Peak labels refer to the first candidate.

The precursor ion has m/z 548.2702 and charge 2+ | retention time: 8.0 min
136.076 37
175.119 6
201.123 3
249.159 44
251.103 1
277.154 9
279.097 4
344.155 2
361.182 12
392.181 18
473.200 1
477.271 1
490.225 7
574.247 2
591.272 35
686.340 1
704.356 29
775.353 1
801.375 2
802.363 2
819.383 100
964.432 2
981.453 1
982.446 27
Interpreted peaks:
mz,ion
175.119,y1
361.182,y3
490.225,y4
591.272,y5
704.356,y6
819.383,y7
982.446,y8
277.154,b2
392.181,b3
344.155,y3-NH3
473.200,y4-NH3
574.247,y5-NH3
686.340,y6-H2O
801.375,y7-H2O
802.363,y7-NH3
964.432,y8-H2O
249.159,a2
251.103,int(YD-CO)
279.097,int(YD)
136.076,imm Y
Proposed peptide: LYDITEGER, probability 99%
Mods: none
Precursor error: +1.3 ppm
Cleavages seen: 7 of 8
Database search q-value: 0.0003

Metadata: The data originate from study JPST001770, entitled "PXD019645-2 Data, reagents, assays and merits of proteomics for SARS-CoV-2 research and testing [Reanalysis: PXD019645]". Cell line proteomes, deep-scale with peptide fractionation; LC-MS/MS on an Orbitrap Fusion Lumos; reanalysed with MaxQuant. Proteolysis: trypsin. The spectra were recorded on Orbitrap Fusion Lumos.